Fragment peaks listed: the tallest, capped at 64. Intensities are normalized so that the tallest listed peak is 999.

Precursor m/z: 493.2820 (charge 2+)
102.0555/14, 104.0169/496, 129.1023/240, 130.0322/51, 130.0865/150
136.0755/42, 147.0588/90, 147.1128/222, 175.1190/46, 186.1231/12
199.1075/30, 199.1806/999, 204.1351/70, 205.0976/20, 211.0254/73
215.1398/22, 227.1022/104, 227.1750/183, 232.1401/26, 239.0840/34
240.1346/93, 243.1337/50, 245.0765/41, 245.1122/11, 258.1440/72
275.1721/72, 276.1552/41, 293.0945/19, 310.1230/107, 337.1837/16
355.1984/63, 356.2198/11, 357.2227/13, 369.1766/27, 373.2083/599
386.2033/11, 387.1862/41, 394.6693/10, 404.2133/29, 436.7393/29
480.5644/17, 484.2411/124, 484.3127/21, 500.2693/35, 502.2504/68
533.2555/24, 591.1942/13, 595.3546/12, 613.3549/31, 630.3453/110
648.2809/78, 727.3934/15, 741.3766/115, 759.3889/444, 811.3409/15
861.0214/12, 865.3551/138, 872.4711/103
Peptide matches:
* LIEKEPEK, 0.99
Mods: none
Chemical formula: C44H76N10O15
Calculated monoisotopic mass: 984.5492 Da
Precursor error: +0.3 ppm
Bond coverage: 7 of 7
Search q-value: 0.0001
Protein match: NAD-dependent malic enzyme 1 (mleA, P54572)
Residues: 122-129
Taxon: Bacillus subtilis
Assigned peaks: 102.0555 = E immonium, 129.1023 = y1-H2O, 130.0865 = y1-NH3, 147.1128 = y1, 199.1075 = int. EP-CO, 199.1806 = a2, 215.1398 = int. IE-CO, 227.1022 = int. EP, 227.1750 = b2, 243.1337 = int. IE, 258.1440 = y2-H2O, 276.1552 = y2, 355.1984 = y3-H2O, 356.2198 = b3, 369.1766 = int. EKE-H2O, 373.2083 = y3, 387.1862 = int. EKE, 436.7393 = y7++, 484.2411 = y4-H2O, 484.3127 = b4, 500.2693 = int. IEKE, 502.2504 = y4, 613.3549 = b5, 630.3453 = y5, 741.3766 = y6-H2O, 759.3889 = y6, 872.4711 = y7

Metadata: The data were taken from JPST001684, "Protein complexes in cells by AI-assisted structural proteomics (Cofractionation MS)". Sample source (organism): Bacillus subtilis subsp. subtilis str. 168. Experimental condition: strain: 168. The digestion used trypsin. Data were collected on Q Exactive.